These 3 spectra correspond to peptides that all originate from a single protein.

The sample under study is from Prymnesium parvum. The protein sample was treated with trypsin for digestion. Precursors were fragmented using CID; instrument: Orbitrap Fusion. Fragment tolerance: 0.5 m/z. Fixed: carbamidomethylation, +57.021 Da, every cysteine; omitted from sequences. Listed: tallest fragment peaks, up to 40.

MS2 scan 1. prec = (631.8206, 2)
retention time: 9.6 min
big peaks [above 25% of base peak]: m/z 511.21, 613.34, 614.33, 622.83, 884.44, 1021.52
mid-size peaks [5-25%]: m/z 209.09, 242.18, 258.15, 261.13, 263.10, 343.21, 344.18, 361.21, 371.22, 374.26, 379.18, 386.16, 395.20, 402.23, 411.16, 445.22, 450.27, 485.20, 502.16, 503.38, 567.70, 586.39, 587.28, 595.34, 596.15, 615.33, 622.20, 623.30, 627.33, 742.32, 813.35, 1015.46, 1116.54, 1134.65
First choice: KIHAADSEYTK - confident
Peak annotations: y3 (411.16), y5 (627.33), y6 (742.32), y7 (813.35), y8 (884.44), y9 (1021.52), y9++ (511.21), y10 (1134.65), y10++ (567.70), b2 (242.18), b3 (379.18), b4 (450.27), b5++ (261.13), b9 (1015.46), b3-H2O (361.21), p-H2O++ (622.83)

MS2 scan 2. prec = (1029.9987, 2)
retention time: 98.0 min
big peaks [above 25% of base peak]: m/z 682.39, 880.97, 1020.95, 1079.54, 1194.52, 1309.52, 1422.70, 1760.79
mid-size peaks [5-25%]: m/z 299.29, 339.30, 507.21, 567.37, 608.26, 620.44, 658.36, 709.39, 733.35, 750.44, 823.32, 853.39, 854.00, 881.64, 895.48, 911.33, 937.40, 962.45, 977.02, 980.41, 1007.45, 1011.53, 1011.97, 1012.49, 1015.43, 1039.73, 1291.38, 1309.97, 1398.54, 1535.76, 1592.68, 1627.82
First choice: QGLPAGLLDDPSWTSTSADK - confident
Peak annotations: y6 (608.26), y7 (709.39), y8 (895.48), y10 (1079.54), y11 (1194.52), y12 (1309.52), y13 (1422.70), y14 (1535.76), y15 (1592.68), y17 (1760.79), y17++ (880.97), y18++ (937.40), b3 (299.29), b8 (750.44), b10 (980.41), y12-H2O (1291.38), y16-H2O++ (823.32), b6-NH3 (507.21), b7-NH3 (620.44), b8-NH3 (733.35), b10-H2O (962.45), p-H2O++ (1020.95)

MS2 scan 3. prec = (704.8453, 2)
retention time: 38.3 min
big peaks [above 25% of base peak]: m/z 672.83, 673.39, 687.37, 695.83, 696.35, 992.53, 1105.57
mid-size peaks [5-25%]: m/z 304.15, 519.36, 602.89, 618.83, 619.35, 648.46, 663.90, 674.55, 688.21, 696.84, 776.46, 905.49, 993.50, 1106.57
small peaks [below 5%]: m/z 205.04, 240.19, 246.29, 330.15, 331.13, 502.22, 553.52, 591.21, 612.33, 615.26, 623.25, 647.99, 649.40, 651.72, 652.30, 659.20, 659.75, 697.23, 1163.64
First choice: M[+15.9949]GVLSEKECIAR - confident
Peak annotations: y2 (246.29), y4 (519.36), y5 (648.46), y6 (776.46), y7 (905.49), y8 (992.53), y9 (1105.57), y9++ (553.52), y10++ (602.89), b2 (205.04), b3 (304.15), b10 (1163.64), y4-NH3 (502.22), b6-H2O (615.26), p-H2O++ (695.83), y5 isotope (649.40), y8 isotope (993.50), y9 isotope (1106.57)

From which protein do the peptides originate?
GS catalytic domain-containing protein (AB1Y20_014018, A0AB34II45).

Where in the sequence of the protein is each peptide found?
QGLPAGLLDDPSWTSTSADK (52-71), MGVLSEKECIAR (579-590), KIHAADSEYTK (644-654).

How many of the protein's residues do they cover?
6% coverage, from 43 of 707 residues.